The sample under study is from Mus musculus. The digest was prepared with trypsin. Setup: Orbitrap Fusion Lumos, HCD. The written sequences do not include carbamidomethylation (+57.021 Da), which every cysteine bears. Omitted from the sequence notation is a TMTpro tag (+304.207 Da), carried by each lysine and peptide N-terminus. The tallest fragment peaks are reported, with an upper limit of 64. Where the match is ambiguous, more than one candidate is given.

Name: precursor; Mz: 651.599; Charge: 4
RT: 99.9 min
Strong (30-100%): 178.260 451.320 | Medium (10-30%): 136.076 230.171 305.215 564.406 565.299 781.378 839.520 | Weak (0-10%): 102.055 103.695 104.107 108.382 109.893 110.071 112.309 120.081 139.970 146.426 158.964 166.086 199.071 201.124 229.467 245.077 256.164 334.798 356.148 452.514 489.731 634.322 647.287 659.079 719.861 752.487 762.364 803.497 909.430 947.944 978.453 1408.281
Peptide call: MESEQSADEVLAAVSTSLK
Estimated confidence: probable
Mods: only the fixed ones
Elemental formula: C98[13C]14H189N23[15N]4O40S
Bond coverage: 7 of 18
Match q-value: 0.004
Organism: Mus musculus
Neutral mass: 2602.367 Da
Ion assignments: imm E (102.055), cleaved tag (305.215), y1 (451.320), y2 (564.406), b2 (565.299), b3-H2O (634.322), y4 (752.487), b4 (781.378), y5 (839.520), b5 (909.430), b6-H2O (978.453)